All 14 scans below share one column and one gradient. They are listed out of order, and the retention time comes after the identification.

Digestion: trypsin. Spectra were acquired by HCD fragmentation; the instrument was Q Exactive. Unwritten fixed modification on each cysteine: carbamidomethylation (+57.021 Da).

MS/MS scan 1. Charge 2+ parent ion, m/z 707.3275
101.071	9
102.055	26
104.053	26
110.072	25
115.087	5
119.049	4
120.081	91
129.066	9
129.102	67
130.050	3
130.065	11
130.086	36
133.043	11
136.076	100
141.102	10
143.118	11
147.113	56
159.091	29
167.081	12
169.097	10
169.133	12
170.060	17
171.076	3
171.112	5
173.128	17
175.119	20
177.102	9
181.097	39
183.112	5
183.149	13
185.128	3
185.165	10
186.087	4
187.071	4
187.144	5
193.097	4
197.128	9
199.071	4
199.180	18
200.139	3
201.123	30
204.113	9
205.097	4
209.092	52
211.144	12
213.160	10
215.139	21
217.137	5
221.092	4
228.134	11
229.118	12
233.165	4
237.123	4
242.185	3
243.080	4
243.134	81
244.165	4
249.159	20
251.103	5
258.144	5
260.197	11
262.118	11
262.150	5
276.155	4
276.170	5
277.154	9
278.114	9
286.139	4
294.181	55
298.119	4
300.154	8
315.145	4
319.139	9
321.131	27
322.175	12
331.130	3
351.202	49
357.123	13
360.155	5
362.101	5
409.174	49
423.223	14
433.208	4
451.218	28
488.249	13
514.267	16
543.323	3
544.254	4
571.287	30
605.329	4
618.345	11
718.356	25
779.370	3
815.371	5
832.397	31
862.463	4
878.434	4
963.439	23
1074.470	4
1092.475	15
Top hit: (-17.03)-QPIEMNFGYGFK, very high, 99%
Fragment matches: 136.08 imm(Y), 120.08 imm(F), 243.13 int. IE, 129.10 y1-H2O, 147.11 y1, 294.18 y2, 209.09 b2, 351.20 y3, 181.10 a2, 130.09 y1-NH3, 832.40 y7, 571.29 y5, 451.22 b4, 102.06 imm(E), 104.05 imm(M), 718.36 y6, 963.44 y8, 215.14 int. IE-CO, 514.27 y4, 1092.48 y9, 423.22 a4, 183.15 int. PI-CO, 211.14 int. PI, 322.18 b3, 262.12 int. NF, 319.14 int. NFG, 277.15 y2-NH3, 101.07 imm(Q), 278.11 int. GYG, 177.10 int. FG-CO, 815.37 y7-NH3, 276.17 y2-H2O, 433.21 b4-H2O, 205.10 int. FG, 193.10 int. GY-CO, 1074.47 y9-H2O, 221.09 int. GY
tR = 51.8 min

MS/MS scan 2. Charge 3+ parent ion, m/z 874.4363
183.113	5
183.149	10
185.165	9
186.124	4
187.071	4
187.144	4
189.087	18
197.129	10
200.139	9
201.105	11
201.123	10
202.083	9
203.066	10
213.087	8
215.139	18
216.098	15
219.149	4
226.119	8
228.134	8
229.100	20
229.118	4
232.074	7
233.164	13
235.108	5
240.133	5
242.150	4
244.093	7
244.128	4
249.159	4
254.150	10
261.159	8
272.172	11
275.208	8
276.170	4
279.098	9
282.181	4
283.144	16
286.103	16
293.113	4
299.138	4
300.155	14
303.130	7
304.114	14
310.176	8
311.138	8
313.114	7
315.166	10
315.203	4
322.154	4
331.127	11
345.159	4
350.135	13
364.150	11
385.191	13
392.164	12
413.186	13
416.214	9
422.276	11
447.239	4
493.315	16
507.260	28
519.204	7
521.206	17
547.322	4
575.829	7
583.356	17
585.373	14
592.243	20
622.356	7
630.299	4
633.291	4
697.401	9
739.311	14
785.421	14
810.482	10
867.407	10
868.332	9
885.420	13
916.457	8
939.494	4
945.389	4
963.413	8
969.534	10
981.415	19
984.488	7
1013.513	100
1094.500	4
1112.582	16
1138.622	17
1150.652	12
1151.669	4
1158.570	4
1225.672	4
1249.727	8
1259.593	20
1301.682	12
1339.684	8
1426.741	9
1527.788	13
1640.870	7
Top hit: TSDSQYDALITSNLVPMYEAFKK, very high, 99%
Fragment matches: 1013.51 y8, 507.26 y8++, 592.24 int. PMYEA, 981.42 b9, 189.09 b2, 521.21 int. PMYE, 286.10 b3-H2O, 1112.58 y9, 493.32 y4, 739.31 int. PMYEAF, 300.16 int. DAL, 304.11 b3, 785.42 y6, 1527.79 y13, 350.14 int. YDA, 392.16 int. PMY, 422.28 y3, 331.13 int. DSQ, 364.15 int. YEA, 315.17 int. SNL, 416.21 int. ITSN, 1426.74 y12, 868.33 b8, 916.46 y7, 963.41 b9-H2O, 275.21 y2, 303.13 int. TSN, 1640.87 y14, 313.11 int. DSQ-H2O, 622.36 y5, 519.20 b5, 1225.67 y10, 1094.50 b10
tR = 45.5 min

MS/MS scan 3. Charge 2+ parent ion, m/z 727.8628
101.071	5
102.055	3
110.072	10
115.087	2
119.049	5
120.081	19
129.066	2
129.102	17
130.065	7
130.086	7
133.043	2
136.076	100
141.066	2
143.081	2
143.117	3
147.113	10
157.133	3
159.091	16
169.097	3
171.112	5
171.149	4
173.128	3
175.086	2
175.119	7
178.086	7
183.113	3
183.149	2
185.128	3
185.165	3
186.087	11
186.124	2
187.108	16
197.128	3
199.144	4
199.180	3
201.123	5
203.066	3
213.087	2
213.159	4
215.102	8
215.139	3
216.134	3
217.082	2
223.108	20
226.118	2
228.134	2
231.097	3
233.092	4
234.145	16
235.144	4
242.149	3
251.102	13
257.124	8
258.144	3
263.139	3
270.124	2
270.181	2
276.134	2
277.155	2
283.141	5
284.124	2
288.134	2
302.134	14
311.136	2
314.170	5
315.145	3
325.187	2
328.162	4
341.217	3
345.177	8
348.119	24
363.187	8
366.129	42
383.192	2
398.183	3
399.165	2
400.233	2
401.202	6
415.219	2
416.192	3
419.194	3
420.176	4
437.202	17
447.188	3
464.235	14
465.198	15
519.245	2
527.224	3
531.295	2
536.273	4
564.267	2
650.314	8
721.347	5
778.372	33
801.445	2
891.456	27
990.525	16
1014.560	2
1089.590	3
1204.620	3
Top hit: YSDVVLGAWTESK, very high, 99%
Fragment matches: 136.08 imm(Y), 366.13 b3, 778.37 y7, 891.46 y8, 348.12 b3-H2O, 223.11 a2, 129.10 y1-H2O, 437.20 a4, 990.53 y9, 187.11 int. DV-CO, 159.09 imm(W), 234.15 y2, 465.20 b4, 464.24 y4, 302.13 int. SDV, 251.10 b2, 147.11 y1, 650.31 y5, 345.18 y3-H2O, 363.19 y3, 215.10 int. DV, 130.09 y1-NH3, 401.20 int. SDVV, 101.07 int. GA-CO, 314.17 int. DVV, 171.11 int. LG, 721.35 y6, 199.14 int. VV, 536.27 a5, 233.09 b2-H2O, 213.16 int. VL, 171.15 int. VV-CO, 185.17 int. VL-CO, 1204.62 y11, 203.07 int. SD, 315.15 int. GAW, 242.15 int. LGA, 143.12 int. LG-CO, 216.13 y2-H2O, 416.19 int. GAWT, 447.19 b4-H2O, 102.06 imm(E), 1089.59 y10, 231.10 int. TE, 341.22 int. VLGA, 270.12 int. WT-H2O, 270.18 int. VLG, 564.27 b5, 284.12 int. SDV-H2O, 288.13 int. WT, 213.09 int. TE-H2O, 129.07 int. GA, 217.08 int. ES
tR = 29.4 min

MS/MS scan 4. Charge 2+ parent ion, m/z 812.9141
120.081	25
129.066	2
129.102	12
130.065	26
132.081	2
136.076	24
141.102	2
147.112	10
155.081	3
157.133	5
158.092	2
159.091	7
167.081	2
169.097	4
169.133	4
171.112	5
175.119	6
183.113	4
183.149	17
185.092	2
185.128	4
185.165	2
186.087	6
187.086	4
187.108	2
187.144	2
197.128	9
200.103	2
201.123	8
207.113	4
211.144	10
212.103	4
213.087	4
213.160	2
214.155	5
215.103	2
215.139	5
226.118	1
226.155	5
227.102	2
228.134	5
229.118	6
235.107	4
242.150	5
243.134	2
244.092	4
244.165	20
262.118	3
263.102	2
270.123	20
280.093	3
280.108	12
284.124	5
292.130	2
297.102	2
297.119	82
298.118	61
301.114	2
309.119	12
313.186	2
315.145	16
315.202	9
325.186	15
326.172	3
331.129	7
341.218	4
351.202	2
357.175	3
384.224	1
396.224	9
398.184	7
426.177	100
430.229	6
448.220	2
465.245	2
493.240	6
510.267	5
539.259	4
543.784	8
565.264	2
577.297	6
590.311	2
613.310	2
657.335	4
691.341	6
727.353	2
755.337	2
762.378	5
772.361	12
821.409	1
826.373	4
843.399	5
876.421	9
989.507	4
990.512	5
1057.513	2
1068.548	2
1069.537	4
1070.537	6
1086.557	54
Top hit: (-17.03)-QWQIPLNANFDAPK, very high, 99%
Fragment matches: 426.18 b3, 298.12 b2, 1086.56 y10, 120.08 imm(F), 244.17 y2, 270.12 a2, 183.15 int. IP-CO, 315.15 int. WQ, 325.19 int. PLN, 280.11 b2-H2O, 129.10 y1-H2O, 211.14 int. IP, 147.11 y1, 315.20 y3, 396.22 int. PLNA, 876.42 y8, 543.78 y10++, 398.18 a3, 159.09 imm(W), 691.34 y6, 186.09 int. NA, 577.30 y5, 430.23 y4, 762.38 y7, 510.27 int. PLNAN, 284.12 int. DAP, 226.16 y2-H2O, 228.13 int. LN, 214.16 int. QI-CO, 242.15 int. QI, 1069.54 y10-NH3, 657.34 int. PLNANF, 235.11 int. FD-CO, 169.10 int. AP, 539.26 b4, 989.51 y9, 262.12 int. NF, 141.10 int. AP-CO, 158.09 int. NA-CO, 1068.55 y10-H2O, 263.10 int. FD
tR = 54.0 min

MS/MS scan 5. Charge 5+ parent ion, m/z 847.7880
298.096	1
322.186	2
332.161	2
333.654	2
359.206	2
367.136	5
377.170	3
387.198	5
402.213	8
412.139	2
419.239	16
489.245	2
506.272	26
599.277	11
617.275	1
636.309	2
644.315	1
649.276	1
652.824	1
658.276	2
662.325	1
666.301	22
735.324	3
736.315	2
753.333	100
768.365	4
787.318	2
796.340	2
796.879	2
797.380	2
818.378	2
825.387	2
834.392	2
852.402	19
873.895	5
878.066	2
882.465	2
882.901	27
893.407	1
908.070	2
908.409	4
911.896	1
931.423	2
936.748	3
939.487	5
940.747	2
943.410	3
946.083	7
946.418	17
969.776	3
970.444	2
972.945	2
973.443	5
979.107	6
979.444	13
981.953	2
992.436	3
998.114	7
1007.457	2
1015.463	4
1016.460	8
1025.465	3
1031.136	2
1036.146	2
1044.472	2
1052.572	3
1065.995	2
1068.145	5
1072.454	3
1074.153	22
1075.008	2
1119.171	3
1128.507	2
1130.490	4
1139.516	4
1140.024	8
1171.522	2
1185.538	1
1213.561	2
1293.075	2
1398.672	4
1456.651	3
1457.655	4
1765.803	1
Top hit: ETRPDLGLGICGEHGGDPTSVEFCHNVGLDYVSCSPFR, very high, 99%
Fragment matches: 753.33 y6, 882.90 b17++, 506.27 y4, 1074.15 b30+++, 666.30 y5, 852.40 y7, 946.42 y25+++, 419.24 y3, 979.44 y16++, 599.28 b5, 1016.46 b20-H2O++, 402.21 y3-NH3, 1140.02 b22++ M+1, 998.11 b28+++, 946.08 b26+++, 979.11 b27+++, 873.90 b17-H2O++, 387.20 b3, 367.14 int. HGGD, 939.49 b9, 973.44 b19-NH3++, 1139.52 b22++, 1398.67 b13, 1130.49 y9, 1015.46 y8, 768.37 b14++, 908.41 b25+++ M+1, 735.32 y6-H2O, 1052.57 b10, 1025.47 b20++, 377.17 y6++, 882.47 b8, 981.95 b19++, 797.38 b15++ M+1, 931.42 b18++, 489.25 y4-NH3, 359.21 a3, 333.65 y5++, 1128.51 b31+++, 825.39 b16++, 908.07 b25+++, 322.19 y2, 412.14 int. CHN, 1293.08 b24++, 332.16 int. SPF, 796.88 b15++, 834.39 y7-H2O, 1075.01 b21++, 972.95 b19-H2O++, 1066.00 b21-H2O++, 649.28 y5-NH3, 298.10 int. CH
tR = 36.3 min

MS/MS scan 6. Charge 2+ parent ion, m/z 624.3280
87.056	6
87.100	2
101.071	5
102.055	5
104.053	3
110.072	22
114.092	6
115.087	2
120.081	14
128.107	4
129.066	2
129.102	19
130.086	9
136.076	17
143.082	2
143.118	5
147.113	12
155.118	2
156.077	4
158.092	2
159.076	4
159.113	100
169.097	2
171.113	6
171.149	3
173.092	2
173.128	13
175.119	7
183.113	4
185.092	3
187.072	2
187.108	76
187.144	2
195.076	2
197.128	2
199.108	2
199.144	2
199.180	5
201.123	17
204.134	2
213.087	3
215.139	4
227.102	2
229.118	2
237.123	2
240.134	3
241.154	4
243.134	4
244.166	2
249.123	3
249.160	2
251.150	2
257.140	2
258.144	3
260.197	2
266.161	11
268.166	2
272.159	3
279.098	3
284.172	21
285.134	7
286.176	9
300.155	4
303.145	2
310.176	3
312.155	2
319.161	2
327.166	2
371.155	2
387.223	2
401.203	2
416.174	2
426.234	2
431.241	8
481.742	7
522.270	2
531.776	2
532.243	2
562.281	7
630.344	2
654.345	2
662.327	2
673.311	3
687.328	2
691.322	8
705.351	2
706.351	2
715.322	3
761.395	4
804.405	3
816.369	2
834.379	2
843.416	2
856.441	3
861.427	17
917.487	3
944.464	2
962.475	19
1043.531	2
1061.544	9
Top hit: SVVTGLEMFHK, very high, 99%
Fragment matches: 159.11 a2, 187.11 b2, 110.07 imm(H), 284.17 y2, 962.48 y8, 129.10 y1-H2O, 861.43 y7, 201.12 int. VT, 120.08 imm(F), 173.13 int. VT-CO, 147.11 y1, 266.16 y2-H2O, 286.18 b3, 1061.54 y9, 130.09 y1-NH3, 431.24 y3, 691.32 y5, 562.28 y4, 285.13 int. FH, 481.74 y8++, 171.11 int. GL, 102.06 imm(E), 143.12 int. GL-CO, 300.16 int. GLE, 183.11 int. VT-H2O, 215.14 int. LE-CO, 159.08 int. TG, 243.13 int. LE, 240.13 int. VTG-H2O, 804.41 y6, 171.15 int. VV-CO, 258.14 int. VTG, 673.31 y5-H2O, 272.16 int. TGL, 104.05 imm(M), 387.22 b4, 944.46 y8-H2O, 401.20 int. TGLE, 522.27 y9-H2O++, 416.17 int. MFH, 1043.53 y9-H2O, 268.17 b3-H2O, 199.14 int. VV, 257.14 int. FH-CO, 843.42 y7-H2O, 426.23 b5-H2O, 169.10 b2-H2O
tR = 21.5 min

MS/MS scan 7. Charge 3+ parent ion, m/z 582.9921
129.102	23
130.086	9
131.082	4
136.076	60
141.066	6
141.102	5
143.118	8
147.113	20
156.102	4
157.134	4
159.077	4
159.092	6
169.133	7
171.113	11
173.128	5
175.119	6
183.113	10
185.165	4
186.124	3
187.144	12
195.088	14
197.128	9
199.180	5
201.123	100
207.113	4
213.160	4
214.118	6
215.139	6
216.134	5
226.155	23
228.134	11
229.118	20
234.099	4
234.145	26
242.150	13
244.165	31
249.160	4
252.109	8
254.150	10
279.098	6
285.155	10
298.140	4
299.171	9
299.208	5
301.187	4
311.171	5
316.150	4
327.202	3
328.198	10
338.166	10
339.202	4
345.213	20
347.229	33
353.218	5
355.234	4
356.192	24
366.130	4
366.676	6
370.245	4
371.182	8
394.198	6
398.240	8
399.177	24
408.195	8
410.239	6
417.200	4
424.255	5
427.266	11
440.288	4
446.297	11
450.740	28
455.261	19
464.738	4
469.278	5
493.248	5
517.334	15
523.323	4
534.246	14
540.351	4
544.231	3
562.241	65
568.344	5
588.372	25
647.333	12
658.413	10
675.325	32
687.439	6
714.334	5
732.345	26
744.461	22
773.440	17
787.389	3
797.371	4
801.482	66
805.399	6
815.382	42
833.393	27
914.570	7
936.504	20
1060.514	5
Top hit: HGGFYLGTIGGVAAVLSK, very high, 99%
Fragment matches: 201.12 int. LS, 801.48 y9, 562.24 b5, 136.08 imm(Y), 815.38 b8-H2O, 347.23 y3, 675.33 b6, 833.39 b8, 732.35 b7, 234.15 y2, 588.37 y6, 399.18 b4, 129.10 y1-H2O, 744.46 y8, 147.11 y1, 517.33 y5, 534.25 a5, 195.09 b2, 242.15 int. VAA, 647.33 a6, 446.30 y4, 228.13 int. IGG, 171.11 int. LG, 338.17 b6++, 183.11 int. LS-H2O, 285.16 int. GGVA, 130.09 y1-NH3, 299.17 int. GVAA, 408.20 b8-H2O++, 371.18 a4, 252.11 b3, 143.12 int. LG-CO, 914.57 y10, 214.12 int. GGV, 805.40 a8, 366.68 b7++, 141.07 int. GT-H2O, 215.14 y4-NH3++, 687.44 y7, 714.33 b7-H2O, 216.13 y2-H2O, 493.25 b10-H2O++, 173.13 int. LS-CO, 1060.51 b11, 159.08 int. GT, 131.08 int. GT-CO, 185.17 int. VL-CO, 355.23 int. AAVL, 234.10 b3-H2O, 417.20 b8++, 464.74 b9-H2O++, 213.16 int. VL, 327.20 int. IGGV, 544.23 b5-H2O
tR = 37.0 min

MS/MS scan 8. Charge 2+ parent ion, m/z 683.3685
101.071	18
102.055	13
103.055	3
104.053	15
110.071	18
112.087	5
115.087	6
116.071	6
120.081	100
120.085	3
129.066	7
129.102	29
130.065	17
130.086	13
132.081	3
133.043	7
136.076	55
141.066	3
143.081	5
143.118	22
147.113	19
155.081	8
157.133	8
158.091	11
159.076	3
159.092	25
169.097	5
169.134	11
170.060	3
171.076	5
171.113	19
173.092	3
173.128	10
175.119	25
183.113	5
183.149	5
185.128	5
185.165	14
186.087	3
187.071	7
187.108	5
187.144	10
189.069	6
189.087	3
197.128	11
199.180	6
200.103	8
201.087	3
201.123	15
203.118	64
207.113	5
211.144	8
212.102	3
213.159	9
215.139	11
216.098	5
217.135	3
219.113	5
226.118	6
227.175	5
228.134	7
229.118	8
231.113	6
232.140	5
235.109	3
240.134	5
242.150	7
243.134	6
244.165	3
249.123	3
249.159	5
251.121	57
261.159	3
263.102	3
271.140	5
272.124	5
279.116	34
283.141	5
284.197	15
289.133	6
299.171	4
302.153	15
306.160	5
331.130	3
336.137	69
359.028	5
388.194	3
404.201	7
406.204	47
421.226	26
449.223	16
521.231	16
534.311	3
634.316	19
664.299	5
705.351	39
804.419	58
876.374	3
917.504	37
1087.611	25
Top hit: FMGLIVALDSSGR, very high, 99%
Fragment matches: 120.08 imm(F), 336.14 b3, 804.42 y8, 251.12 a2, 406.20 y4, 705.35 y7, 917.50 y9, 279.12 b2, 421.23 a4, 1087.61 y11, 175.12 y1, 143.12 int. GL-CO, 634.32 y6, 171.11 int. GL, 449.22 b4, 521.23 y5, 104.05 imm(M), 201.12 int. LD-CO, 284.20 int. GLI, 302.15 int. MGL, 185.17 int. IV-CO, 158.09 y1-NH3, 213.16 int. IV, 157.13 int. AL-CO, 229.12 int. LD, 189.07 int. MG, 199.18 int. LI-CO, 185.13 int. AL, 227.18 int. LI, 112.09 imm(R-NH3), 232.14 y2, 388.19 y4-H2O
tR = 42.5 min

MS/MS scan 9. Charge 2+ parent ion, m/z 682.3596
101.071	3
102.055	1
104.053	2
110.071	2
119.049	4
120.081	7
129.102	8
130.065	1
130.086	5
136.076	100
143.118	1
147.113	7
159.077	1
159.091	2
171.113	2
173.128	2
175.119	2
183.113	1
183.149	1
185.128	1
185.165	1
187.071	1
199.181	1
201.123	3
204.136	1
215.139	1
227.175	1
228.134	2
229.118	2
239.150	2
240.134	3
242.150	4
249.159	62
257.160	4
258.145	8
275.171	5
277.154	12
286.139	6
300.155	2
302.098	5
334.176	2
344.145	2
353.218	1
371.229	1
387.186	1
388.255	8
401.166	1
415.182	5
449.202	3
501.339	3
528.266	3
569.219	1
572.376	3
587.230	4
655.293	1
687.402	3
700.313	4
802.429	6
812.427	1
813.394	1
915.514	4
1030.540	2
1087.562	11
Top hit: YLGDIDDALLQK, very high, 99%
Fragment matches: 136.08 imm(Y), 249.16 a2, 277.15 b2, 1087.56 y10, 129.10 y1-H2O, 388.26 y3, 258.15 y2-NH3, 147.11 y1, 802.43 y7, 286.14 int. LGD, 275.17 y2, 302.10 int. DDA, 415.18 int. IDDA, 130.09 y1-NH3, 257.16 y2-H2O, 242.15 int. LQ, 915.51 y8, 572.38 y5, 687.40 y6, 449.20 b4, 201.12 int. DI-CO, 501.34 y4, 101.07 imm(Q), 300.16 int. DAL, 334.18 b3, 171.11 int. LG, 229.12 int. DI, 344.15 int. DID, 1030.54 y9, 401.17 int. GDID, 371.23 y3-NH3, 143.12 int. LG-CO, 187.07 int. DA, 185.13 int. AL, 159.08 int. DA-CO, 227.18 int. LL, 199.18 int. LL-CO
tR = 32.8 min

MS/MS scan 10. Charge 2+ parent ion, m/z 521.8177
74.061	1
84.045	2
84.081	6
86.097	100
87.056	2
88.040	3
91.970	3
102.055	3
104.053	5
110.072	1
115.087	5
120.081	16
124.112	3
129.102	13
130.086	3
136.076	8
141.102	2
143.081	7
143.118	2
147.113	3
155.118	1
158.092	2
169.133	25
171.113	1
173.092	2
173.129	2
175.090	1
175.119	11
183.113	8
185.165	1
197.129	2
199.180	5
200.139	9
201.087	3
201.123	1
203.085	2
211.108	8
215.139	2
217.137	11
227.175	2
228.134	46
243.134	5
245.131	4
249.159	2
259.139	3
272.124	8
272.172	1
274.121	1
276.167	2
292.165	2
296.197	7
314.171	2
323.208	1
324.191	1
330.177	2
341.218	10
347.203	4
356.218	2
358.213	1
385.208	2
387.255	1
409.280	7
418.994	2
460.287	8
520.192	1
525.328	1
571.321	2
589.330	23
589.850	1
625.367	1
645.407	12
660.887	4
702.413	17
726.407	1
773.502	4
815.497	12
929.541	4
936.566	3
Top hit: INLIELATR, very high, 99%
Fragment matches: 86.10 imm(L/I), 228.13 b2, 589.33 y5, 702.41 y6, 815.50 y7, 175.12 y1, 341.22 b3, 200.14 a2, 211.11 b2-NH3, 460.29 y4, 199.18 int. LI-CO, 243.13 int. IE, 929.54 y8, 347.20 y3, 102.06 imm(E), 259.14 y2-NH3, 158.09 y1-NH3, 571.32 y5-H2O, 215.14 int. IE-CO, 173.09 int. AT, 314.17 int. ELA, 330.18 y3-NH3, 87.06 imm(N), 227.18 int. LI, 356.22 int. LIE, 276.17 y2, 84.05 imm(E-H2O), 74.06 imm(T), 324.19 b3-NH3, 323.21 b3-H2O
tR = 33.0 min

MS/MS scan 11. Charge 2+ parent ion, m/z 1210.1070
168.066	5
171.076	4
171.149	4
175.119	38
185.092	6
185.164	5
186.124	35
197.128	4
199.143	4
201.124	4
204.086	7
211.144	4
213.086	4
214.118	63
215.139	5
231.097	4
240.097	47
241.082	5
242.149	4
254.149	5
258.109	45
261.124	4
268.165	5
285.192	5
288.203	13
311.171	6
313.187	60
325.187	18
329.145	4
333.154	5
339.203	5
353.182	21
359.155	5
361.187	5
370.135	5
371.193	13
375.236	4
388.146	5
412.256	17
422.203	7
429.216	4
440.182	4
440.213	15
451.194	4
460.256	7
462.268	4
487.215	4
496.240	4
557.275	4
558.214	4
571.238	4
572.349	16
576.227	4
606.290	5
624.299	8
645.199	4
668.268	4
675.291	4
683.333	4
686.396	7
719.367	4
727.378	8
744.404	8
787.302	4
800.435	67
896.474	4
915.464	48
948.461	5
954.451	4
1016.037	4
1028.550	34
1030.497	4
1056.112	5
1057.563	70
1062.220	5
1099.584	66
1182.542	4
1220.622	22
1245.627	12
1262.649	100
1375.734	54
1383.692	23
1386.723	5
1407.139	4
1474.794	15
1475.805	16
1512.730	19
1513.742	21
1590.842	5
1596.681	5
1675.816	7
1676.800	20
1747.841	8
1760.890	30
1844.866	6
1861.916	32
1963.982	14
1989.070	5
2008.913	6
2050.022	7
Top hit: NVVVFNAYEYYPLQQESSLR, very high, 99%
Fragment matches: 1057.56 y9, 214.12 b2, 313.19 b3, 175.12 y1, 186.12 a2, 1383.69 y11, 1220.62 y10, 1513.74 y12 M+1, 1512.73 y12, 412.26 b4, 288.20 y2, 727.38 b7-NH3, 744.40 b7, 460.26 int. VVFN, 339.20 int. PLQ, 285.19 a3, 333.15 int. FNA, 361.19 int. VFN, 375.24 y3, 719.37 y6, 462.27 y4, 1182.54 b10-NH3, 683.33 int. PLQQES
tR = 42.4 min

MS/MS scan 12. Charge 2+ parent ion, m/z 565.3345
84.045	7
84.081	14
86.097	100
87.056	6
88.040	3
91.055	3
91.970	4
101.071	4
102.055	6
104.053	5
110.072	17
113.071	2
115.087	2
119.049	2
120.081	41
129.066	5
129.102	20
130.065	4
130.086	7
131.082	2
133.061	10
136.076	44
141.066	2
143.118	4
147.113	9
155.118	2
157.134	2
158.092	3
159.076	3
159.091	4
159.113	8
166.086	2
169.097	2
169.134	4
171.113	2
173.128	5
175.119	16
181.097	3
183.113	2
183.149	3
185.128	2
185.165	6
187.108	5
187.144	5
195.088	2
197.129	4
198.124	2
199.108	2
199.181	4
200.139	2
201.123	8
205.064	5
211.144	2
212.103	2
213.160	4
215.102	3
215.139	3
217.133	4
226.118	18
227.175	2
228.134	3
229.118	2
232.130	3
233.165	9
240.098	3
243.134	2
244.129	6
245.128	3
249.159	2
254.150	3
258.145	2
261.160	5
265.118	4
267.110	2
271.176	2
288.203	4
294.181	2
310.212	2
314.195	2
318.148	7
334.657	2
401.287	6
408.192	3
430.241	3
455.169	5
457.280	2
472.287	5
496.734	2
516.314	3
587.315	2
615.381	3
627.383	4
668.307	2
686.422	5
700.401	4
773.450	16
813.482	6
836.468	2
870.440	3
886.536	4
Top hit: GSVISAVDLIR, very high, 99%
Fragment matches: 86.10 imm(L/I), 226.12 b3-H2O, 773.45 y7, 175.12 y1, 244.13 b3, 401.29 y3, 686.42 y6, 886.54 y8, 288.20 y2, 615.38 y5, 516.31 y4, 158.09 y1-NH3, 88.04 imm(D), 271.18 y2-NH3, 258.15 int. SAV
tR = 31.0 min

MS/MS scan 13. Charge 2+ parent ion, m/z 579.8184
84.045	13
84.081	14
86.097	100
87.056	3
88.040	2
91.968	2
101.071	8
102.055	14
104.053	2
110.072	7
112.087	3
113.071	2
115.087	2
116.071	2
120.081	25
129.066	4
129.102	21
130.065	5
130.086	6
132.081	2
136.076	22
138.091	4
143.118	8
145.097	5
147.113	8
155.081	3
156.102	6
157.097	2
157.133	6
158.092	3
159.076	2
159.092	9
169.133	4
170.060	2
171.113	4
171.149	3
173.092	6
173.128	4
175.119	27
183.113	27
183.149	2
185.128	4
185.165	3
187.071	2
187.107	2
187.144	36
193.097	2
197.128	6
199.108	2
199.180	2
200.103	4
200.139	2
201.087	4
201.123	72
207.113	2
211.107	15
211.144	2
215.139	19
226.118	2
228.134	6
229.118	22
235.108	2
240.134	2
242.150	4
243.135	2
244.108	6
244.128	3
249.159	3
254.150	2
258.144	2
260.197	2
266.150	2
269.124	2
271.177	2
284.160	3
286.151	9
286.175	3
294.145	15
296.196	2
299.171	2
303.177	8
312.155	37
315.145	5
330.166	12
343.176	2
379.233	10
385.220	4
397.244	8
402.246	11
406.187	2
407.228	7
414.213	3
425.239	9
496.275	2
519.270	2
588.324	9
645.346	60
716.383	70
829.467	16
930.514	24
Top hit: EVTLAGWVQR, very high, 99%
Fragment matches: 86.10 imm(L/I), 201.12 a2, 716.38 y6, 645.35 y5, 312.16 b3-H2O, 187.14 int. TL-CO, 175.12 y1, 930.51 y8, 229.12 b2, 215.14 int. TL, 829.47 y7, 211.11 b2-H2O, 102.06 a1, 84.05 imm(E-H2O), 330.17 b3, 402.25 y3, 159.09 imm(W), 425.24 b4-H2O, 588.32 y4, 286.15 y2-NH3, 303.18 y2, 101.07 imm(Q), 197.13 int. TL-H2O, 228.13 int. VQ, 244.11 int. GW, 157.13 int. LA-CO, 315.15 int. AGW, 185.13 int. LA, 242.15 int. LAG, 385.22 y3-NH3, 129.07 int. AG, 158.09 y1-NH3, 286.18 int. TLA, 112.09 imm(R-NH3), 414.21 int. WVQ, 200.14 int. VQ-CO, 496.28 b5-H2O, 343.18 int. GWV
tR = 26.8 min

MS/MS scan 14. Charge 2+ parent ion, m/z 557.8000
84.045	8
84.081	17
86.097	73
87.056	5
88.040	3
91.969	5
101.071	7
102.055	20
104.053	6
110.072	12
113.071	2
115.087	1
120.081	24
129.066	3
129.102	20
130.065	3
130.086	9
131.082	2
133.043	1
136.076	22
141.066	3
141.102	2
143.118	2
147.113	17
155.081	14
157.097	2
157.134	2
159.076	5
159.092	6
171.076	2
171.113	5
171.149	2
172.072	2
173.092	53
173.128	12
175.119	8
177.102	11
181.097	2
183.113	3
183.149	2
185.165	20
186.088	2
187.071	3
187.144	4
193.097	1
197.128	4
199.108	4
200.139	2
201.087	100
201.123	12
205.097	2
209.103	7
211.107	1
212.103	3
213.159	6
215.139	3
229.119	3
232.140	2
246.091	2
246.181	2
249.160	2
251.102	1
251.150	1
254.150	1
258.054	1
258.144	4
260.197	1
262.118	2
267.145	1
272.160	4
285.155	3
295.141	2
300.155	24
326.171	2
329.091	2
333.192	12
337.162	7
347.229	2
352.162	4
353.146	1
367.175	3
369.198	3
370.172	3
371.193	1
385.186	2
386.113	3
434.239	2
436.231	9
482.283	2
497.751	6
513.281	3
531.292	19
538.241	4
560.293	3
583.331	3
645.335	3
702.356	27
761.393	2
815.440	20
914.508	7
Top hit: AEVIGNPTWK, very high, 99%
Fragment matches: 201.09 b2, 86.10 imm(L/I), 173.09 a2, 702.36 y6, 300.16 b3, 102.06 imm(E), 129.10 y1-H2O, 185.17 int. VI-CO, 815.44 y7, 531.29 y4, 84.08 imm(K-NH3), 147.11 y1, 201.12 int. EV-CO, 333.19 y2, 130.09 y1-NH3, 84.05 imm(E-H2O), 914.51 y8, 213.16 int. VI, 159.09 imm(W), 171.11 int. IG, 87.06 imm(N), 272.16 a3, 199.11 int. PT, 367.18 int. PTW-H2O, 229.12 int. EV, 285.16 int. IGN, 212.10 int. NP, 370.17 int. GNPT, 513.28 y4-H2O, 645.34 y5, 143.12 int. IG-CO, 385.19 int. PTW, 172.07 int. GN, 434.24 y3, 181.10 int. PT-H2O, 211.11 int. EV-H2O
tR = 17.4 min